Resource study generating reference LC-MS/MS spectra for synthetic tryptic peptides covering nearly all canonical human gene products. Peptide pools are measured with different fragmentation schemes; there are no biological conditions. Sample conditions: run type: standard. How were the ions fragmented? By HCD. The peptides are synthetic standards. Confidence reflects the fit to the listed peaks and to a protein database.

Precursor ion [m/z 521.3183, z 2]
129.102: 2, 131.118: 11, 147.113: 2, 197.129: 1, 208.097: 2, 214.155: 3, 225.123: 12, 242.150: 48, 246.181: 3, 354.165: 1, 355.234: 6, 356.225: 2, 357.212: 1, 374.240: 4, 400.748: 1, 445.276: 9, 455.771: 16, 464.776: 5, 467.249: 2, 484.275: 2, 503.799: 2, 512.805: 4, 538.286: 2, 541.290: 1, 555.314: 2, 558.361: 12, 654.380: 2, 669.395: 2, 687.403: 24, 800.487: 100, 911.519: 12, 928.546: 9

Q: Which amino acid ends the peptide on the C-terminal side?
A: K = lysine.

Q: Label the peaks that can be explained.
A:
* 129.102 = y1-H2O
* 147.113 = y1
* 214.155 = a2
* 225.123 = b2-NH3
* 242.150 = b2
* 246.181 = y2
* 355.234 = b3
* 357.212 = y3-NH3
* 374.240 = y3
* 400.748 = y7²⁺
* 445.276 = y4
* 455.771 = y8-H2O²⁺
* 464.776 = y8²⁺
* 467.249 = b4-NH3
* 484.275 = b4
* 512.805 = prec-NH3²⁺
* 558.361 = y5
* 669.395 = y6-H2O
* 687.403 = y6
* 800.487 = y7
* 911.519 = y8-NH3
* 928.546 = y8

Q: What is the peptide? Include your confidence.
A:
* IQLELAQVK	secure, 99%

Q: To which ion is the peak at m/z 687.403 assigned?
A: At m/z 687.403 the ion is y6, which denotes the last 6 residues (ELAQVK), charge 1+.